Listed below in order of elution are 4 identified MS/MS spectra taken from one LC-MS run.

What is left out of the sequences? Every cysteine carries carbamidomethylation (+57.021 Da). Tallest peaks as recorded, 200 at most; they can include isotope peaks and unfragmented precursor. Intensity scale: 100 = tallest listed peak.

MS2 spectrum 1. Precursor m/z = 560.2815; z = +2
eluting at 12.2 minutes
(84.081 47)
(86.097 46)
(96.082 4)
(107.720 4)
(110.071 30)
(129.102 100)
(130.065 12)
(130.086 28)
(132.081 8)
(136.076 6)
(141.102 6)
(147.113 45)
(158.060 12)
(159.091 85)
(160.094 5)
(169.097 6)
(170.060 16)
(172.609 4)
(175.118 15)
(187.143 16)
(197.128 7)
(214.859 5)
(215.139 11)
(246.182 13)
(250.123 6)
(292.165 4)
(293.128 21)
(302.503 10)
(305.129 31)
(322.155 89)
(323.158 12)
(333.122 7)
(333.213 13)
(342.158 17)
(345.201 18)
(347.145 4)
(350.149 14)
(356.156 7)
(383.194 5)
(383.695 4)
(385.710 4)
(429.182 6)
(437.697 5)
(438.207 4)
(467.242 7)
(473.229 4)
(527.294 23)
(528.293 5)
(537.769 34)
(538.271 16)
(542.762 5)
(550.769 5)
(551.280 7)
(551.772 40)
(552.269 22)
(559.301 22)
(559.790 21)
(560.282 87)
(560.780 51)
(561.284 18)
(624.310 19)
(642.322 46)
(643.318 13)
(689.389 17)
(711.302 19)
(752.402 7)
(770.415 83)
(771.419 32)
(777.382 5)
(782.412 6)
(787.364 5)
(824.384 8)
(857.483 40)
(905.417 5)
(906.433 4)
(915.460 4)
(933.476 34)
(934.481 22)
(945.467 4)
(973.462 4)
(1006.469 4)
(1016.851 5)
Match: WYKDGHSVK
Match probability: 99%
Assignments: 129.10 is y1-H2O | 322.16 is a2 | 560.28 is precursor++ | 159.09 is imm W | 770.42 is y7 | 560.78 is precursor++ isotope | 84.08 is imm K-NH3 | 642.32 is y6 | 147.11 is y1 | 551.77 is precursor-NH3++ | 933.48 is y8 | 771.42 is y7 isotope | 110.07 is imm H | 130.09 is y1-NH3 | 527.29 is y5 | 552.27 is precursor-NH3++ isotope | 934.48 is y8 isotope | 624.31 is y6-H2O | 561.28 is precursor++ 2nd isotope | 350.15 is b2 | 246.18 is y2 | 333.21 is y3 | 323.16 is a2 isotope | 752.40 is y7-H2O | 551.28 is precursor-H2O++ | 467.24 is y8++ | 136.08 is imm Y | 429.18 is b7-NH3++ | 437.70 is b7++ | 787.36 is b6 | 160.09 is imm W isotope | 528.29 is y5 isotope | 915.46 is y8-H2O | 385.71 is y7++ | 438.21 is internal KDGH | 973.46 is b8 | 292.17 is internal YK

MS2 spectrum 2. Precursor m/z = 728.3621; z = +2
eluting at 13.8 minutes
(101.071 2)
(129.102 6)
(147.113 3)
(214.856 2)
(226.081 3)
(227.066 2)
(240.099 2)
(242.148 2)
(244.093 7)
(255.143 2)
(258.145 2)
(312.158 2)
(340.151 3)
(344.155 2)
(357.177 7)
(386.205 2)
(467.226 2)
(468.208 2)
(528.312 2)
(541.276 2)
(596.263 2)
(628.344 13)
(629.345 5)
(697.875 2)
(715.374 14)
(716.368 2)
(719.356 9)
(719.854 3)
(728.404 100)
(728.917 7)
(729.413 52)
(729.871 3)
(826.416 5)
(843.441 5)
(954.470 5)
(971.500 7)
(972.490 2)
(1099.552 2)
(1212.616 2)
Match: QDLQQQSPQQQK
Match probability: 99%
Assignments: 715.37 is y6 | 628.34 is y5 | 719.36 is precursor-H2O++ | 357.18 is b3 | 244.09 is b2 | 971.50 is y8 | 129.10 is y1-H2O | 843.44 is y7 | 629.35 is y5 isotope | 954.47 is y8-NH3 | 826.42 is y7-NH3 | 340.15 is b3-NH3 | 226.08 is b2-H2O | 147.11 is y1 | 719.85 is precursor-H2O++ isotope | 101.07 is a1 | 258.15 is y2-NH3 | 344.16 is internal QQS | 468.21 is b4-NH3 | 596.26 is b5-NH3 | 1099.55 is y9 | 386.21 is y3-NH3 | 227.07 is b2-NH3 | 467.23 is b4-H2O | 541.28 is y9-H2O++ | 242.15 is internal LQ

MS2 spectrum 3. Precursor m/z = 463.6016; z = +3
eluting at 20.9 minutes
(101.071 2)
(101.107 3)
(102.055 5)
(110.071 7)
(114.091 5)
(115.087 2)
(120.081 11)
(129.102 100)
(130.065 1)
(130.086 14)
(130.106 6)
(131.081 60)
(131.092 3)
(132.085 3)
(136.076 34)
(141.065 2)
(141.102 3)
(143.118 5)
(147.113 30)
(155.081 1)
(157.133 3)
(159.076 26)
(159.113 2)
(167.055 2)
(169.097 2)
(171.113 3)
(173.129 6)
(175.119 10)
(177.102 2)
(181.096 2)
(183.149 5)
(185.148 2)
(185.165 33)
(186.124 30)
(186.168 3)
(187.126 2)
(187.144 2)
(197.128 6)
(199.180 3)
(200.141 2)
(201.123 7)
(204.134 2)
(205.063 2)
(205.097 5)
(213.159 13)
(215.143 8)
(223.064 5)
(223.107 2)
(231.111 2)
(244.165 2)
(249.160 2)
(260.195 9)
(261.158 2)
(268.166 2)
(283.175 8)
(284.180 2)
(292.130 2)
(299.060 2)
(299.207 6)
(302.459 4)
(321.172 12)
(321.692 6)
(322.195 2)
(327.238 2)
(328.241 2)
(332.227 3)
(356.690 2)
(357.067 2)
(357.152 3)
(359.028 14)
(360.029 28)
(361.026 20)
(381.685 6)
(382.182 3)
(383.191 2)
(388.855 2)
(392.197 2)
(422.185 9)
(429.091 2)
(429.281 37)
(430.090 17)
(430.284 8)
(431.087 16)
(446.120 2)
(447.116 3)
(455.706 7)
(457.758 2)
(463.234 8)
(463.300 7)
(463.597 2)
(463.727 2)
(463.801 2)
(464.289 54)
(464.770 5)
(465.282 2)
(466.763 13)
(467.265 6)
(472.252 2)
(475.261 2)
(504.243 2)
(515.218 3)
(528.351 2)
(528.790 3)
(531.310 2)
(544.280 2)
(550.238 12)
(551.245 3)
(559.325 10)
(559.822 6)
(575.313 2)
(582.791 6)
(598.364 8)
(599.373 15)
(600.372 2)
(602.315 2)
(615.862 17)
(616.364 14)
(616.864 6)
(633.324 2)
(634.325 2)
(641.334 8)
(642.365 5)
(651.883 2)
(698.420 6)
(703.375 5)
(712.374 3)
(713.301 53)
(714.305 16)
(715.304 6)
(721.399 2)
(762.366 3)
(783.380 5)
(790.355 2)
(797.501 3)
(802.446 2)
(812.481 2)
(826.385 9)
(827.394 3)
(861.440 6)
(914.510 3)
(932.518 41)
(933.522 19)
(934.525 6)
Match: SALGKPGSYVPGKK
Match probability: 99%
Assignments: 129.10 is y1-H2O | 131.08 is a2 | 932.52 is y9 | 429.28 is y4 | 136.08 is imm Y | 147.11 is y1 | 159.08 is b2 | 933.52 is y9 isotope | 615.86 is y12++ | 616.36 is y12++ isotope | 130.09 is y1-NH3 | 466.76 is y9++ | 559.33 is y11++ | 430.28 is y4 isotope | 215.14 is y4++ | 283.18 is internal GKP | 467.27 is y9++ isotope | 130.11 is y1-H2O isotope | 616.86 is y12++ 2nd isotope | 934.53 is y9 2nd isotope | 559.82 is y11++ isotope | 861.44 is b9 | 299.21 is internal LGK | 132.09 is a2 isotope | 101.11 is imm K | 914.51 is y9-H2O | 332.23 is y3 | 504.24 is internal PGSYV | 528.35 is y5 | 244.17 is a3 | 284.18 is internal GKP isotope | 463.60 is precursor+++ | 141.07 is b2-H2O | 457.76 is y9-H2O++

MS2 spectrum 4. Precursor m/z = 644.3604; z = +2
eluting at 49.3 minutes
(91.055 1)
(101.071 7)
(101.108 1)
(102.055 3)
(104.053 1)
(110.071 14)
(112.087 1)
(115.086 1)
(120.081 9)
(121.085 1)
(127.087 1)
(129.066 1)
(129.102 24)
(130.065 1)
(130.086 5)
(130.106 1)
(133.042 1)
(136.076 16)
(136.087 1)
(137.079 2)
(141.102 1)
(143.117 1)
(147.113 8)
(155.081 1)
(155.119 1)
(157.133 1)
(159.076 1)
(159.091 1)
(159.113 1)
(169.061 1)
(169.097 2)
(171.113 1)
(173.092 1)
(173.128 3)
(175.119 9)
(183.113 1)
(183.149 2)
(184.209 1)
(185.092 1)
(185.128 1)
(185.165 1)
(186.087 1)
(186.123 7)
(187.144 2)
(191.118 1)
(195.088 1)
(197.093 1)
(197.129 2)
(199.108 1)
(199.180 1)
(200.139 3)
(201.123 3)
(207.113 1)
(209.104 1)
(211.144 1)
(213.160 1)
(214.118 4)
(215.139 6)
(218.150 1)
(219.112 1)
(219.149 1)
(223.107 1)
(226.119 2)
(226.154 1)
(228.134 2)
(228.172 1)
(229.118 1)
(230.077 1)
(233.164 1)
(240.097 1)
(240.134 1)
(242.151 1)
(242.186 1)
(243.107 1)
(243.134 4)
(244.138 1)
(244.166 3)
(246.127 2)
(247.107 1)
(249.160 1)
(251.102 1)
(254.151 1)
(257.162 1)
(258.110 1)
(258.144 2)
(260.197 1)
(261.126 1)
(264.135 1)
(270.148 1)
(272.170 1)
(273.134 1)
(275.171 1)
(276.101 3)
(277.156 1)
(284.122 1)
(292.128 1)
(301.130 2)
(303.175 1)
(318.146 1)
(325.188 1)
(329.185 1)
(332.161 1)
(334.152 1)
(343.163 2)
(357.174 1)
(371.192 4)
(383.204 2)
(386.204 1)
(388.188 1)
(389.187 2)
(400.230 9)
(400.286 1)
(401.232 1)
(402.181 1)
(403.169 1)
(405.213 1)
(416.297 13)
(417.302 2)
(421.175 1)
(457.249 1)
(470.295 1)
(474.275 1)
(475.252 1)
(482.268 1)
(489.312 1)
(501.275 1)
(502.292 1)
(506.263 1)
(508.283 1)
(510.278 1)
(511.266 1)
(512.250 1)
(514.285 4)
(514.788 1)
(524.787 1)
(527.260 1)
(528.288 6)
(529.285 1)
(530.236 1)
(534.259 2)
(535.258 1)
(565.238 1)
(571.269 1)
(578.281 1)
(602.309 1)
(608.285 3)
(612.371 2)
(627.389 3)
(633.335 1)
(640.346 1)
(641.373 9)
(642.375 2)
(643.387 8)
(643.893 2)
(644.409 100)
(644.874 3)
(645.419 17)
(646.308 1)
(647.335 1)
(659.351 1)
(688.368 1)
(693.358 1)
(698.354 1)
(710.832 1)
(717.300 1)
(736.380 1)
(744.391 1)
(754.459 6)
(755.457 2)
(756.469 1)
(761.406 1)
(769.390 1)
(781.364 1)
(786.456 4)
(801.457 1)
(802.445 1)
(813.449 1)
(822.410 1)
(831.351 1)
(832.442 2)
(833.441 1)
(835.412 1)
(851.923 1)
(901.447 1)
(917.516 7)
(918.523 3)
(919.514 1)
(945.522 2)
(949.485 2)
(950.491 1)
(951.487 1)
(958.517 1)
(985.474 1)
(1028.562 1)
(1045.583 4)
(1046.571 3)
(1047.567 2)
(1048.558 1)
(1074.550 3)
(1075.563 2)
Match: LEQYLIQPQR
Match probability: 90%
Assignments: 136.08 is imm Y | 641.37 is y5 | 400.23 is y3 | 175.12 is y1 | 917.52 is y7 | 101.07 is imm Q | 528.29 is y4 | 754.46 is y6 | 215.14 is a2 | 243.13 is b2 | 371.19 is b3 | 1045.58 is y8 | 918.52 is y7 isotope | 102.06 is imm E | 642.38 is y5 isotope | 755.46 is y6 isotope | 383.20 is y3-NH3 | 534.26 is b4 | 137.08 is imm Y isotope | 1028.56 is y8-NH3 | 244.14 is b2 isotope | 510.28 is y4-H2O | 405.21 is internal QYL | 401.23 is y3 isotope | 511.27 is y4-NH3 | 112.09 is imm R-NH3 | 647.34 is b5 | 303.18 is y2 | 506.26 is a4 | 535.26 is b4 isotope

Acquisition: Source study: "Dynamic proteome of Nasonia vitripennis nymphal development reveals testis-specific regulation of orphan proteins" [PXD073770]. Source species: Nasonia vitripennis. The peptides result from digestion with trypsin. Recorded on Q Exactive HF.